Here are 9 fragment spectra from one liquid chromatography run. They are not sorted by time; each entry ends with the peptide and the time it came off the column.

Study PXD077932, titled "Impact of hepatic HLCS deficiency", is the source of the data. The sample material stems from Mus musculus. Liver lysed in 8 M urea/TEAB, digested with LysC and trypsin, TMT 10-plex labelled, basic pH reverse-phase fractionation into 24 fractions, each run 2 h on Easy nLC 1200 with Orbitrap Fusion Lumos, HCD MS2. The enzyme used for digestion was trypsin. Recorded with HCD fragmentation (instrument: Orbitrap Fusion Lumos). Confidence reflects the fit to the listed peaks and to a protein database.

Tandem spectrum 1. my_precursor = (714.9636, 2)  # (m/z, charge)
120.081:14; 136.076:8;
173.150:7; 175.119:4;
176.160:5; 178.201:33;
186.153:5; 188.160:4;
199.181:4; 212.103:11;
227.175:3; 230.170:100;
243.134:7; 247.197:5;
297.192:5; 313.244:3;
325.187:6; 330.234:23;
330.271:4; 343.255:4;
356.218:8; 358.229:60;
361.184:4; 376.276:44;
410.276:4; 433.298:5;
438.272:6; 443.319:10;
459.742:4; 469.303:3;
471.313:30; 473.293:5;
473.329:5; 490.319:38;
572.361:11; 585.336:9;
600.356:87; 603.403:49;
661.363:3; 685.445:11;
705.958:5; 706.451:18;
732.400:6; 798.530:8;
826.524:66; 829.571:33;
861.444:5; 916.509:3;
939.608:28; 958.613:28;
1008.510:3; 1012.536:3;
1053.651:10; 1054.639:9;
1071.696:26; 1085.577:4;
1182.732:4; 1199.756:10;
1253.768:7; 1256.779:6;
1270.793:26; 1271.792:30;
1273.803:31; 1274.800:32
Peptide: [TMT6plex]-QLELILNK[TMT6plex] 0.99
Explained peaks:
120.081:14 = none; 136.076:8 = none;
173.150:7 = none; 175.119:4 = none;
176.160:5 = none; 178.201:33 = none;
186.153:5 = none; 188.160:4 = none;
199.181:4 = internal LI-CO; 212.103:11 = none;
227.175:3 = internal LI; 230.170:100 = whole tag;
243.134:7 = internal LE; 247.197:5 = none;
297.192:5 = none; 313.244:3 = none;
325.187:6 = none; 330.234:23 = a1;
330.271:4 = none; 343.255:4 = none;
356.218:8 = internal LEL; 358.229:60 = b1;
361.184:4 = none; 376.276:44 = y1;
410.276:4 = none; 433.298:5 = none;
438.272:6 = none; 443.319:10 = a2;
459.742:4 = none; 469.303:3 = internal LELI;
471.313:30 = b2; 473.293:5 = y2-NH3;
473.329:5 = none; 490.319:38 = y2;
572.361:11 = a3; 585.336:9 = none;
600.356:87 = b3; 603.403:49 = y3;
661.363:3 = none; 685.445:11 = none;
705.958:5 = prec-H2O²⁺; 706.451:18 = prec-NH3²⁺;
732.400:6 = none; 798.530:8 = a5;
826.524:66 = b5; 829.571:33 = y5;
861.444:5 = none; 916.509:3 = none;
939.608:28 = b6; 958.613:28 = y6;
1008.510:3 = none; 1012.536:3 = none;
1053.651:10 = b7; 1054.639:9 = none;
1071.696:26 = y7; 1085.577:4 = none;
1182.732:4 = none; 1199.756:10 = none;
1253.768:7 = none; 1256.779:6 = none;
1270.793:26 = none; 1271.792:30 = none;
1273.803:31 = none; 1274.800:32 = none
Elution time: 63.1 minutes

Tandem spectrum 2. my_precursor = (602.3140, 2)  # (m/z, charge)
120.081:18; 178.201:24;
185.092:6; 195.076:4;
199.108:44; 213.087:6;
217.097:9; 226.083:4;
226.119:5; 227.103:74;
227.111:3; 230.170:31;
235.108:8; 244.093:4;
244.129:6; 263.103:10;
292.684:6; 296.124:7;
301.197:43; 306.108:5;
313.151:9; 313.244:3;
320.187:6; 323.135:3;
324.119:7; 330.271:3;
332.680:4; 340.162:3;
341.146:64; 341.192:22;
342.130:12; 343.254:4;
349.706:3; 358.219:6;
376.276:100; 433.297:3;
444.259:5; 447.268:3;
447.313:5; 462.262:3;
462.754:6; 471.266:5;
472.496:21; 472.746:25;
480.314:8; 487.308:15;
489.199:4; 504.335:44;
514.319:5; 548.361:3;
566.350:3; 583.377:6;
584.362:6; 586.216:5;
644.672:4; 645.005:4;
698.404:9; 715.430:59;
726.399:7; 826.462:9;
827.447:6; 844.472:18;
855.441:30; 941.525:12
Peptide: FDPENPQK[TMT6plex] 0.98
Explained peaks:
120.081:18 = imm(F); 178.201:24 = none;
185.092:6 = none; 195.076:4 = none;
199.108:44 = none; 213.087:6 = none;
217.097:9 = none; 226.083:4 = none;
226.119:5 = none; 227.103:74 = none;
227.111:3 = none; 230.170:31 = whole tag;
235.108:8 = a2; 244.093:4 = none;
244.129:6 = none; 263.103:10 = b2;
292.684:6 = none; 296.124:7 = none;
301.197:43 = none; 306.108:5 = none;
313.151:9 = none; 313.244:3 = none;
320.187:6 = none; 323.135:3 = internal PEN-H2O;
324.119:7 = internal DPE-H2O; 330.271:3 = none;
332.680:4 = none; 340.162:3 = internal NPQ;
341.146:64 = internal PEN; 341.192:22 = none;
342.130:12 = internal DPE; 343.254:4 = none;
349.706:3 = y4-NH3²⁺; 358.219:6 = y4²⁺;
376.276:100 = y1; 433.297:3 = none;
444.259:5 = none; 447.268:3 = none;
447.313:5 = none; 462.262:3 = y6-H2O²⁺;
462.754:6 = y6-NH3²⁺; 471.266:5 = y6²⁺;
472.496:21 = none; 472.746:25 = none;
480.314:8 = none; 487.308:15 = y2-NH3;
489.199:4 = b4; 504.335:44 = y2;
514.319:5 = none; 548.361:3 = none;
566.350:3 = none; 583.377:6 = y3-H2O;
584.362:6 = y3-NH3; 586.216:5 = b5-NH3;
644.672:4 = none; 645.005:4 = none;
698.404:9 = y4-NH3; 715.430:59 = y4;
726.399:7 = none; 826.462:9 = y5-H2O;
827.447:6 = y5-NH3; 844.472:18 = y5;
855.441:30 = none; 941.525:12 = y6
Elution time: 32.4 minutes

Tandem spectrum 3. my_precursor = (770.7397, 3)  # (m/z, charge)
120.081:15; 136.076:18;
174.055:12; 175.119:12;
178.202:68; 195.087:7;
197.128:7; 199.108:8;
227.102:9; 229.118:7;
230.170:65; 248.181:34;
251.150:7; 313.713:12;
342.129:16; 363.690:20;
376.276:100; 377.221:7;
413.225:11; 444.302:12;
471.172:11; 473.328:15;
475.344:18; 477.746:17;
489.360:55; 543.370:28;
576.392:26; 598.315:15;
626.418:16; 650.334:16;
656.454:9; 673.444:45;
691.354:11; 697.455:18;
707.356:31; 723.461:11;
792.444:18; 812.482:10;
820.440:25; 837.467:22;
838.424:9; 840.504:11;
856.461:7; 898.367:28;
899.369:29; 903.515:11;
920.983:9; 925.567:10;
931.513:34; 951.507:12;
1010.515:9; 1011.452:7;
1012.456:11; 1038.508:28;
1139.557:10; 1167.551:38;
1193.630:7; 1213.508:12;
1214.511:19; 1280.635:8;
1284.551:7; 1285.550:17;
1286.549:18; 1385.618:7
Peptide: [TMT6plex]-GFSEGLW[Dioxidation]EIENNPTVK[TMT6plex] 0.90
Explained peaks:
120.081:15 = imm(F); 136.076:18 = none;
174.055:12 = none; 175.119:12 = none;
178.202:68 = none; 195.087:7 = none;
197.128:7 = none; 199.108:8 = none;
227.102:9 = none; 229.118:7 = none;
230.170:65 = whole tag; 248.181:34 = none;
251.150:7 = none; 313.713:12 = none;
342.129:16 = none; 363.690:20 = none;
376.276:100 = y1; 377.221:7 = none;
413.225:11 = none; 444.302:12 = none;
471.172:11 = none; 473.328:15 = none;
475.344:18 = y2; 477.746:17 = none;
489.360:55 = none; 543.370:28 = none;
576.392:26 = y3; 598.315:15 = none;
626.418:16 = none; 650.334:16 = b4;
656.454:9 = none; 673.444:45 = y4;
691.354:11 = none; 697.455:18 = none;
707.356:31 = b5; 723.461:11 = none;
792.444:18 = a6; 812.482:10 = none;
820.440:25 = b6; 837.467:22 = none;
838.424:9 = none; 840.504:11 = none;
856.461:7 = none; 898.367:28 = none;
899.369:29 = none; 903.515:11 = none;
920.983:9 = none; 925.567:10 = none;
931.513:34 = none; 951.507:12 = none;
1010.515:9 = a7; 1011.452:7 = none;
1012.456:11 = none; 1038.508:28 = b7;
1139.557:10 = a8; 1167.551:38 = b8;
1193.630:7 = none; 1213.508:12 = none;
1214.511:19 = none; 1280.635:8 = b9;
1284.551:7 = none; 1285.550:17 = none;
1286.549:18 = none; 1385.618:7 = none
Elution time: 65.3 minutes

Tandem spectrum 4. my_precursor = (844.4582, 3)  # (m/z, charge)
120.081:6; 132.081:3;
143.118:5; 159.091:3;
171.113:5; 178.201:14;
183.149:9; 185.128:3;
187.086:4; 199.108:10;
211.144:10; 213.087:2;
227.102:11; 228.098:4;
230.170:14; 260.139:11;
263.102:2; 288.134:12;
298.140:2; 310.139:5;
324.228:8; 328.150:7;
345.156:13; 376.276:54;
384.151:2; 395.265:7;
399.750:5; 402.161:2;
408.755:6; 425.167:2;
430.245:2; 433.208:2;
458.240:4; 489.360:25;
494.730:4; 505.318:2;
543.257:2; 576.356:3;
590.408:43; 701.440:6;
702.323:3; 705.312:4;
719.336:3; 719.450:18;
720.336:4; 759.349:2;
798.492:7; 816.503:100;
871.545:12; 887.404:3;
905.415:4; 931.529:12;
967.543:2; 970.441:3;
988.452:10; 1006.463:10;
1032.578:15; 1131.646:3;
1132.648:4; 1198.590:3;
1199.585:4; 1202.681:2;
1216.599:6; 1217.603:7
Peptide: TWGLFDGQTPLLAVTDPETIK[TMT6plex] 0.99
Explained peaks:
120.081:6 = imm(F); 132.081:3 = none;
143.118:5 = internal GL-CO; 159.091:3 = imm(W);
171.113:5 = internal GL; 178.201:14 = none;
183.149:9 = internal PL-CO; 185.128:3 = internal LA;
187.086:4 = none; 199.108:10 = internal TP;
211.144:10 = internal PL; 213.087:2 = internal DP;
227.102:11 = internal PE; 228.098:4 = none;
230.170:14 = whole tag; 260.139:11 = a2;
263.102:2 = internal FD; 288.134:12 = b2;
298.140:2 = none; 310.139:5 = internal PET-H2O;
324.228:8 = internal PLL; 328.150:7 = internal PET;
345.156:13 = b3; 376.276:54 = y1;
384.151:2 = none; 395.265:7 = internal PLLA;
399.750:5 = y5-H2O²⁺; 402.161:2 = internal DGQT;
408.755:6 = y5²⁺; 425.167:2 = none;
430.245:2 = a4; 433.208:2 = internal GLFD;
458.240:4 = b4; 489.360:25 = y2;
494.730:4 = none; 505.318:2 = none;
543.257:2 = none; 576.356:3 = none;
590.408:43 = y3; 701.440:6 = y4-H2O;
702.323:3 = b6-H2O; 705.312:4 = none;
719.336:3 = none; 719.450:18 = y4;
720.336:4 = b6; 759.349:2 = b7-H2O;
798.492:7 = y5-H2O; 816.503:100 = y5;
871.545:12 = none; 887.404:3 = b8-H2O;
905.415:4 = b8; 931.529:12 = y6;
967.543:2 = none; 970.441:3 = none;
988.452:10 = b9-H2O; 1006.463:10 = b9;
1032.578:15 = y7; 1131.646:3 = y8;
1132.648:4 = y8 isotope; 1198.590:3 = b11-H2O;
1199.585:4 = b11-H2O isotope; 1202.681:2 = y9;
1216.599:6 = b11; 1217.603:7 = b11 isotope
Elution time: 76.5 minutes

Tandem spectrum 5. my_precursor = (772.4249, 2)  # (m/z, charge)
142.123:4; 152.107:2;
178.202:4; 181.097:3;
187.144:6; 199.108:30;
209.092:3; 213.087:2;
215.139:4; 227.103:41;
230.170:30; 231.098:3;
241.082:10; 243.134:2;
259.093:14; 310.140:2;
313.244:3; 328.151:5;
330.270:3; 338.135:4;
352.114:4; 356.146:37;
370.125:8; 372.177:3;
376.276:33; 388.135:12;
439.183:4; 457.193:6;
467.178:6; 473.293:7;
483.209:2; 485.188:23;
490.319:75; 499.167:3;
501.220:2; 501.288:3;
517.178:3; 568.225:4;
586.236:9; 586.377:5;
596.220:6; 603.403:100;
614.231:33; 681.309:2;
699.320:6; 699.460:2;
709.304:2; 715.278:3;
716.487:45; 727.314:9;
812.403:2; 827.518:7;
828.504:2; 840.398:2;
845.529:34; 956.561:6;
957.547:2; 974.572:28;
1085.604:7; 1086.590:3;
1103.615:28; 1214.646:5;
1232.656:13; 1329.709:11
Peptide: LTPEEEEILNK[TMT6plex] 0.99
Explained peaks:
142.123:4 = none; 152.107:2 = none;
178.202:4 = none; 181.097:3 = internal TP-H2O;
187.144:6 = a2; 199.108:30 = internal TP;
209.092:3 = internal PE-H2O; 213.087:2 = none;
215.139:4 = b2; 227.103:41 = internal PE;
230.170:30 = whole tag; 231.098:3 = internal EE-CO;
241.082:10 = internal EE-H2O; 243.134:2 = internal EI;
259.093:14 = internal EE; 310.140:2 = internal TPE-H2O;
313.244:3 = none; 328.151:5 = internal TPE;
330.270:3 = none; 338.135:4 = internal PEE-H2O;
352.114:4 = none; 356.146:37 = internal PEE;
370.125:8 = internal EEE-H2O; 372.177:3 = internal EEI;
376.276:33 = y1; 388.135:12 = internal EEE;
439.183:4 = none; 457.193:6 = internal TPEE;
467.178:6 = none; 473.293:7 = y2-NH3;
483.209:2 = none; 485.188:23 = internal PEEE;
490.319:75 = y2; 499.167:3 = none;
501.220:2 = internal EEEI; 501.288:3 = none;
517.178:3 = internal EEEE; 568.225:4 = none;
586.236:9 = none; 586.377:5 = y3-NH3;
596.220:6 = none; 603.403:100 = y3;
614.231:33 = internal PEEEE; 681.309:2 = b6-H2O;
699.320:6 = b6; 699.460:2 = y4-NH3;
709.304:2 = none; 715.278:3 = none;
716.487:45 = y4; 727.314:9 = internal PEEEEI;
812.403:2 = none; 827.518:7 = y5-H2O;
828.504:2 = y5-NH3; 840.398:2 = none;
845.529:34 = y5; 956.561:6 = y6-H2O;
957.547:2 = y6-NH3; 974.572:28 = y6;
1085.604:7 = y7-H2O; 1086.590:3 = y7-NH3;
1103.615:28 = y7; 1214.646:5 = y8-H2O;
1232.656:13 = y8; 1329.709:11 = y9
Elution time: 54.2 minutes

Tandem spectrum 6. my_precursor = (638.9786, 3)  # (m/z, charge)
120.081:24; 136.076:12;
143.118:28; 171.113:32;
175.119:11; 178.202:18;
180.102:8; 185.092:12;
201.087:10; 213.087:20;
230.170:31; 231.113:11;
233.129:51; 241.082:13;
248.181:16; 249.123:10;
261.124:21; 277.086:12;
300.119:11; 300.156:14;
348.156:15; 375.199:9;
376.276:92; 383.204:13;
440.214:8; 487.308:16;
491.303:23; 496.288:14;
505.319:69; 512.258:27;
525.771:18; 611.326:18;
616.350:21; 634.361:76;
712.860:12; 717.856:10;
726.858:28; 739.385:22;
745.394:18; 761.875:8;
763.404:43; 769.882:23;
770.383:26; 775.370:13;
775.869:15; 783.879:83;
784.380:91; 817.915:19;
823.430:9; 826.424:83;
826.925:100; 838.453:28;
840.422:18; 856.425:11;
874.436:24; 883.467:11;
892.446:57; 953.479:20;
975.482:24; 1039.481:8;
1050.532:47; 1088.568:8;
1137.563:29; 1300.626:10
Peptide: VAEFTTNLM[Oxidation]EEEEK[TMT6plex] 0.99
Explained peaks:
120.081:24 = imm(F); 136.076:12 = none;
143.118:28 = a2; 171.113:32 = b2;
175.119:11 = none; 178.202:18 = none;
180.102:8 = none; 185.092:12 = none;
201.087:10 = none; 213.087:20 = none;
230.170:31 = whole tag; 231.113:11 = none;
233.129:51 = none; 241.082:13 = none;
248.181:16 = none; 249.123:10 = none;
261.124:21 = none; 277.086:12 = none;
300.119:11 = none; 300.156:14 = b3;
348.156:15 = internal AEF; 375.199:9 = none;
376.276:92 = y1; 383.204:13 = none;
440.214:8 = none; 487.308:16 = y2-H2O;
491.303:23 = none; 496.288:14 = none;
505.319:69 = y2; 512.258:27 = none;
525.771:18 = none; 611.326:18 = none;
616.350:21 = y3-H2O; 634.361:76 = y3;
712.860:12 = none; 717.856:10 = none;
726.858:28 = none; 739.385:22 = none;
745.394:18 = y4-H2O; 761.875:8 = none;
763.404:43 = y4; 769.882:23 = none;
770.383:26 = none; 775.370:13 = none;
775.869:15 = none; 783.879:83 = none;
784.380:91 = none; 817.915:19 = none;
823.430:9 = none; 826.424:83 = none;
826.925:100 = none; 838.453:28 = none;
840.422:18 = none; 856.425:11 = none;
874.436:24 = y5-H2O; 883.467:11 = none;
892.446:57 = y5; 953.479:20 = none;
975.482:24 = y6-CH4SO; 1039.481:8 = y6;
1050.532:47 = none; 1088.568:8 = y7-CH4SO;
1137.563:29 = none; 1300.626:10 = none
Elution time: 51.2 minutes

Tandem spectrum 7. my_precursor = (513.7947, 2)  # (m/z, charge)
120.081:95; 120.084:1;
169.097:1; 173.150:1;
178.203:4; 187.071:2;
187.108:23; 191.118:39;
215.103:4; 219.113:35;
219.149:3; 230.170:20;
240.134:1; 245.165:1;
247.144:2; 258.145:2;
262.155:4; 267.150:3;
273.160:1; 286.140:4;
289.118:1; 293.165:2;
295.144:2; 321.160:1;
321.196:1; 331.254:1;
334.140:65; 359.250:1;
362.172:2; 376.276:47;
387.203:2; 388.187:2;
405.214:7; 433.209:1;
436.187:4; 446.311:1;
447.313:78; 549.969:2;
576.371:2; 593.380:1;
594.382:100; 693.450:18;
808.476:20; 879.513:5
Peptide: FADVFAK[TMT6plex] 0.99
Explained peaks:
120.081:95 = imm(F); 120.084:1 = none;
169.097:1 = none; 173.150:1 = none;
178.203:4 = none; 187.071:2 = internal AD;
187.108:23 = internal DV-CO; 191.118:39 = a2;
215.103:4 = internal DV; 219.113:35 = b2;
219.149:3 = internal VF-CO; 230.170:20 = whole tag;
240.134:1 = none; 245.165:1 = none;
247.144:2 = internal VF; 258.145:2 = none;
262.155:4 = none; 267.150:3 = none;
273.160:1 = none; 286.140:4 = internal ADV;
289.118:1 = none; 293.165:2 = none;
295.144:2 = none; 321.160:1 = none;
321.196:1 = none; 331.254:1 = none;
334.140:65 = b3; 359.250:1 = y1-NH3;
362.172:2 = internal DVF; 376.276:47 = y1;
387.203:2 = none; 388.187:2 = none;
405.214:7 = a4; 433.209:1 = b4;
436.187:4 = none; 446.311:1 = none;
447.313:78 = y2; 549.969:2 = none;
576.371:2 = y3-H2O; 593.380:1 = none;
594.382:100 = y3; 693.450:18 = y4;
808.476:20 = y5; 879.513:5 = y6
Elution time: 53.7 minutes

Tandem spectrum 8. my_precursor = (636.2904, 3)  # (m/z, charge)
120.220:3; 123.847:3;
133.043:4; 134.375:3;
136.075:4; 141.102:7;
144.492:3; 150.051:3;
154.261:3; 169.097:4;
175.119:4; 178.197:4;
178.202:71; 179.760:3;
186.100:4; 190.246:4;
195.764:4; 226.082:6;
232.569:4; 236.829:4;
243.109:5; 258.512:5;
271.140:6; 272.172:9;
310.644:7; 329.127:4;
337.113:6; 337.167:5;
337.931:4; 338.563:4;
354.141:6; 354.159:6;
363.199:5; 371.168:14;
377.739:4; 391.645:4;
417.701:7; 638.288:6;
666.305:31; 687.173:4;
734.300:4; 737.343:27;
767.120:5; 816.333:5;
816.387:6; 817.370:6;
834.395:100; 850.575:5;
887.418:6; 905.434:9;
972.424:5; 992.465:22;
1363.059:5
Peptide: QNQPTSC[Carbamidomethyl]VSAPASSETSR 0.99
Explained peaks:
120.220:3 = none; 123.847:3 = none;
133.043:4 = imm(C(cam)); 134.375:3 = none;
136.075:4 = none; 141.102:7 = internal AP-CO;
144.492:3 = none; 150.051:3 = none;
154.261:3 = none; 169.097:4 = internal AP;
175.119:4 = y1; 178.197:4 = none;
178.202:71 = none; 179.760:3 = none;
186.100:4 = none; 190.246:4 = none;
195.764:4 = none; 226.082:6 = b2-NH3;
232.569:4 = none; 236.829:4 = none;
243.109:5 = b2; 258.512:5 = none;
271.140:6 = none; 272.172:9 = none;
310.644:7 = none; 329.127:4 = none;
337.113:6 = none; 337.167:5 = none;
337.931:4 = none; 338.563:4 = none;
354.141:6 = b3-NH3; 354.159:6 = none;
363.199:5 = y3; 371.168:14 = b3;
377.739:4 = none; 391.645:4 = none;
417.701:7 = y8²⁺; 638.288:6 = b6-H2O;
666.305:31 = y6; 687.173:4 = none;
734.300:4 = none; 737.343:27 = y7;
767.120:5 = none; 816.333:5 = b7;
816.387:6 = y8-H2O; 817.370:6 = y8-NH3;
834.395:100 = y8; 850.575:5 = none;
887.418:6 = y9-H2O; 905.434:9 = y9;
972.424:5 = none; 992.465:22 = y10;
1363.059:5 = none
Elution time: 19.9 minutes

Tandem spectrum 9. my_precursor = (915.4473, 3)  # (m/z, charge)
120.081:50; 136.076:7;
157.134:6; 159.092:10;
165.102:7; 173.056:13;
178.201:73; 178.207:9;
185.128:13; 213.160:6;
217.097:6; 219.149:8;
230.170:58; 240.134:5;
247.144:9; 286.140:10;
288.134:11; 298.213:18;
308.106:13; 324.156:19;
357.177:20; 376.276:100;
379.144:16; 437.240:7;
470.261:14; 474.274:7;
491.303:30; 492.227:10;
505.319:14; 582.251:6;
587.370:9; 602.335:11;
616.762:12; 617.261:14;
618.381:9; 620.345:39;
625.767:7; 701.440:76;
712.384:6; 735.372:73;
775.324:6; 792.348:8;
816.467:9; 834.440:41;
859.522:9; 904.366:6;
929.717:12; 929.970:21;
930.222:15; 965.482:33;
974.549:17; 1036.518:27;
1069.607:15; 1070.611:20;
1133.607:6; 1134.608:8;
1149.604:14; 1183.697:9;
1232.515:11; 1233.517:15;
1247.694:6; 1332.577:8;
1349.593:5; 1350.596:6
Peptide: FC[Carbamidomethyl]ALNWENQSVFVLAMVDEDK[TMT6plex] 0.99
Explained peaks:
120.081:50 = imm(F); 136.076:7 = none;
157.134:6 = internal AL-CO; 159.092:10 = imm(W);
165.102:7 = none; 173.056:13 = none;
178.201:73 = none; 178.207:9 = none;
185.128:13 = internal AL; 213.160:6 = internal VL;
217.097:6 = none; 219.149:8 = internal VF-CO;
230.170:58 = whole tag; 240.134:5 = none;
247.144:9 = internal VF; 286.140:10 = none;
288.134:11 = none; 298.213:18 = none;
308.106:13 = b2; 324.156:19 = none;
357.177:20 = none; 376.276:100 = y1;
379.144:16 = b3; 437.240:7 = none;
470.261:14 = none; 474.274:7 = y2-NH3;
491.303:30 = y2; 492.227:10 = b4;
505.319:14 = none; 582.251:6 = none;
587.370:9 = none; 602.335:11 = y3-H2O;
616.762:12 = none; 617.261:14 = none;
618.381:9 = none; 620.345:39 = y3;
625.767:7 = none; 701.440:76 = none;
712.384:6 = none; 735.372:73 = y4;
775.324:6 = b6-NH3; 792.348:8 = b6;
816.467:9 = none; 834.440:41 = y5;
859.522:9 = none; 904.366:6 = b7-NH3;
929.717:12 = none; 929.970:21 = none;
930.222:15 = none; 965.482:33 = y6;
974.549:17 = none; 1036.518:27 = y7;
1069.607:15 = none; 1070.611:20 = none;
1133.607:6 = none; 1134.608:8 = none;
1149.604:14 = y8; 1183.697:9 = none;
1232.515:11 = b10-H2O; 1233.517:15 = b10-H2O isotope;
1247.694:6 = none; 1332.577:8 = b11-NH3;
1349.593:5 = b11; 1350.596:6 = b11 isotope
Elution time: 79.4 minutes